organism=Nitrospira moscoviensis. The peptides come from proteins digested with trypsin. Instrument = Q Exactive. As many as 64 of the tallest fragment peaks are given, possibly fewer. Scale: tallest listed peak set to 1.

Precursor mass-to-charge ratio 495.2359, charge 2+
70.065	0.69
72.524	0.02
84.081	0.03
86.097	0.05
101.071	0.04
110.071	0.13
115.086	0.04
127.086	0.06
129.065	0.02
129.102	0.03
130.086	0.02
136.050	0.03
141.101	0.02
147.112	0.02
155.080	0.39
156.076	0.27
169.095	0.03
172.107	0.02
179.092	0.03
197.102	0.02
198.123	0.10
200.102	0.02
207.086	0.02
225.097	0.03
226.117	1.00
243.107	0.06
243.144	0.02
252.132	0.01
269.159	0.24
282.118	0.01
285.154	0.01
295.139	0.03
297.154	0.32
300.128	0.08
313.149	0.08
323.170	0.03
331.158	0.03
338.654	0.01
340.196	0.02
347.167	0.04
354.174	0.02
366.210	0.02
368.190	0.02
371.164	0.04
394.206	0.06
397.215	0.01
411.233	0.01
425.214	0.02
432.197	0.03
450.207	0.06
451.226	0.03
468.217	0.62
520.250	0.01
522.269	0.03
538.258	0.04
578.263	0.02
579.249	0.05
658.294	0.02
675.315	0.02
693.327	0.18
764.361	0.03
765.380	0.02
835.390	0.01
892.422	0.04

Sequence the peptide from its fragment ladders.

Neutral precursor mass: 988.457 Da, from m/z 495.2359 at charge 2+.

y-ion ladder, read starting at the C-terminus, from H2O plus a proton (19.018):
y1 156.076: +137.058 = H
y2 243.107: +87.031 = S
y3 300.128: +57.021 = G
y4 371.164: +71.036 = A
y5 468.217: +97.053 = P
y7 693.327: +225.110 = a gap that could be P + Q
y8 764.361: +71.034 = A
y 892.422: +128.061 = a gap that could be Q, or A + G
Beyond the last y ion, up to the whole peptide (MH+): 97.04 = P

The b ions, taken from the N-terminus, build up from a proton (1.007):
b2 155.080: +154.073 = a gap that could be G + P
b3 226.117: +71.037 = A
b4 297.154: +71.037 = A
b5 394.206: +97.052 = P
b6 522.269: +128.063 = Q

From b 155.080, y 892.422 and the neutral mass: 57.03 = G

The peptide comes out as PGAAPQPAGSH, calculated mass 988.473 Da.

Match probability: 90%
Fragment assignments:
- y1, 156.08
- y2, 243.11
- y3, 300.13
- y4, 371.16
- y5, 468.22
- y7, 693.33
- y7^2, 347.17
- y8, 764.36
- y10, 892.42
- b2, 155.08
- b3, 226.12
- b4, 297.15
- b5, 394.21
- b6, 522.27
- y2-18, 225.10
- y3-18, 282.12
- y5-18, 450.21
- y6-18, 578.26
- y6-17, 579.25
- y7-18, 675.32
- y7-17^2, 338.65
- a2, 127.09
- a3, 198.12
- a4, 269.16
- a5, 366.21
- internal GA, 129.07
- internal AP-28, 141.10
- internal AP, 169.10
- internal GAA, 200.10
- internal PAGS, 313.15
- internal PQP, 323.17
- internal QPAG, 354.17
- internal AAPQ, 368.19
- internal PQPAG, 451.23
- internal PQPAGS, 538.26
- imm. P, 70.07
- imm. Q, 101.07
- imm. H, 110.07